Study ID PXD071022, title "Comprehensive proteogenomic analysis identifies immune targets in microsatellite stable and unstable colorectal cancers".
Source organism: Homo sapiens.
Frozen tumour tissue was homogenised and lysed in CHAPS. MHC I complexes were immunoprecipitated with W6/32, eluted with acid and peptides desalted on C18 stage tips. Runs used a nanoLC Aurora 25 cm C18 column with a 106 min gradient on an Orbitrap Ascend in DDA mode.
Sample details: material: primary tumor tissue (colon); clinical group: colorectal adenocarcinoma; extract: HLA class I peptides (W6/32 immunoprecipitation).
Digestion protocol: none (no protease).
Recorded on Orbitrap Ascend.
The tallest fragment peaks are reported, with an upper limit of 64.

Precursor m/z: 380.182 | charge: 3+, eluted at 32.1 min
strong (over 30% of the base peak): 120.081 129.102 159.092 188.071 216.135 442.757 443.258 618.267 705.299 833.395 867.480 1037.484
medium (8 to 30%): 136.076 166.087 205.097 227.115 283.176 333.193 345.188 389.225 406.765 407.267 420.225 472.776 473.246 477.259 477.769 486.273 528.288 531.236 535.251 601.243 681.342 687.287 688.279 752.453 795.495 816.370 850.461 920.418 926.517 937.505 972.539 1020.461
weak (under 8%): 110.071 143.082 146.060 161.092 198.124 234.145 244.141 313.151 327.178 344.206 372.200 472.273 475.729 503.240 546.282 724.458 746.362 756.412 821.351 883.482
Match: TSRQMDSKW [0.99]
PTMs: none
Molecular formula: C47H75N15O16S
Calculated monoisotopic mass: 1137.5237 Da
Share of listed intensity explained: 16%
Bond coverage: 8 of 8
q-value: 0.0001
Protein match: Unconventional myosin-Ie (MYO1E, Q12965)
Organism: Homo sapiens
Measured neutral mass: 1137.524 Da
Stretches of unproven order: none
Annotated peaks:
m/z 159.092: imm(W)
m/z 161.092: a2
m/z 205.097: y1
m/z 327.178: b3-18
m/z 333.193: y2
m/z 345.188: b3
m/z 420.225: y3
m/z 473.246: b4
m/z 475.729: y7^2+
m/z 535.251: y4
m/z 1020.461: y8-17
m/z 1037.484: y8